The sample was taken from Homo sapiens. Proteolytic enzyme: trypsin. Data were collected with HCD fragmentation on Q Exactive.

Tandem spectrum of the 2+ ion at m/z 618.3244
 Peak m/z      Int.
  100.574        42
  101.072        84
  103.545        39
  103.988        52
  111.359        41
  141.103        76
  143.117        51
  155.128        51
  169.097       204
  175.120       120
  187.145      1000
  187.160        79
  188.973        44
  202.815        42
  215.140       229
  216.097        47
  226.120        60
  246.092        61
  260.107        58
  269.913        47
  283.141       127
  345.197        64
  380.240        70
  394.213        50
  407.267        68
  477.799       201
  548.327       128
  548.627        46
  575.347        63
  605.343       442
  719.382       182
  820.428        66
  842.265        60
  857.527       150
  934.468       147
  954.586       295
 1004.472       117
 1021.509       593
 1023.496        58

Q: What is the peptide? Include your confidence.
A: TLSNTNPSFVR - 99%

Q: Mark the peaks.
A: y1 +R = 175.120; y5 = 605.343; y6 +N = 719.382; y7 +T = 820.428; y8 +N = 934.468; y9 +S = 1021.509; b2 +TL = 215.140; y9-NH3 = 1004.472; a2 = 187.145; internal-NT = 216.097

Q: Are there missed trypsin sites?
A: Count: 0.

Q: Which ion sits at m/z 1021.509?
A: For m/z 1021.509, the assignment is y9: the last 9 residues (SNTNPSFVR), charge 1+.

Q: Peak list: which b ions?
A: b2.

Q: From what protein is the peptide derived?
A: Myosin-14 (MYH14, Q7Z406), residues 684 to 694.